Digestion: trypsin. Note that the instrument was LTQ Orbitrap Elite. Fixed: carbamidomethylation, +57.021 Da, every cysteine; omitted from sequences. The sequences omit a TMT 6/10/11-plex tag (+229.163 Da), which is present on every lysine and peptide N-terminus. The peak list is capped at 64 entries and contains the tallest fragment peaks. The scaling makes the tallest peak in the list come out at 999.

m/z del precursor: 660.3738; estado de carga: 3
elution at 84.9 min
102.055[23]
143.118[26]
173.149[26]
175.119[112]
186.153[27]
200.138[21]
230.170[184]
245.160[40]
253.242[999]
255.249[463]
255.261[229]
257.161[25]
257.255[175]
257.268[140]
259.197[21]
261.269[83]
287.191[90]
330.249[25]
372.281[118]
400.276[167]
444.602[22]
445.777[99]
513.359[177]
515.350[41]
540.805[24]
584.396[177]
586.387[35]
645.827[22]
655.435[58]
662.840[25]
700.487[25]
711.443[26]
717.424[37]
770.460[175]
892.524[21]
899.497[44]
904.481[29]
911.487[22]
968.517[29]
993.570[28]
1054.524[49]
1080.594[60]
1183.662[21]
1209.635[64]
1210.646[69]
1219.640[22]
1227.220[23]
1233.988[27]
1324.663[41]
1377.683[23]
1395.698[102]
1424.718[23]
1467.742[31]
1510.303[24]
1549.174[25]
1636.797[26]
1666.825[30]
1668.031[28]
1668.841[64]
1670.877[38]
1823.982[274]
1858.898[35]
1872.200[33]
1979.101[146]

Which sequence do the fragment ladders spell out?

The precursor has m/z 660.3738 and charge 3+, which gives a neutral mass of 1978.100 Da.

Stepping through the y ions from the C-terminus, beginning from water plus a proton (19.018):
y1 175.119: +156.101 = R
y? 892.524: +717.405 = an unassigned stretch
y? 993.570: +101.046 = T
y? 1080.594: +87.024 = S
y? 1209.635: +129.041 = E
y? 1324.663: +115.028 = D
y? 1395.698: +71.035 = A
From the last y ion up to MH+: 583.41 = an unassigned stretch

b series, reading in from the N-terminus, initial value a proton (1.007):
b1 287.191: +286.184 = G with the terminal +229.16
b2 400.276: +113.085 = L/I
b3 513.359: +113.083 = L/I
b4 584.396: +71.037 = A
b5 655.435: +71.039 = A
b6 770.460: +115.025 = D
b7 899.497: +129.037 = E

Partial sequence: GLLAADEST[717.405 Da]R. L = Leu or Ile.

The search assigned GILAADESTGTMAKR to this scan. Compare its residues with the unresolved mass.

The gap of 717.405 is GTMAK[+229.1629], calculated 717.405.
Its calculated mass is 1978.092 Da, and the precursor gives 1978.100.

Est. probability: 0.99
Fragment matches: [(175.119, "y1"), (892.524, "y6"), (993.570, "y7"), (1080.594, "y8"), (540.805, "y8^2"), (1209.635, "y9"), (1324.663, "y10"), (662.840, "y10^2"), (1395.698, "y11"), (287.191, "b1"), (400.276, "b2"), (513.359, "b3"), (584.396, "b4"), (655.435, "b5"), (770.460, "b6"), (899.497, "b7"), (515.350, "y2-NH3"), (586.387, "y3-NH3"), (717.424, "y4-NH3"), (968.517, "b8-H2O"), (259.197, "a1"), (372.281, "a2"), (1979.101, "precursor"), (102.055, "immonium E"), (230.170, "intact tag"), (1210.646, "y9 iso1")]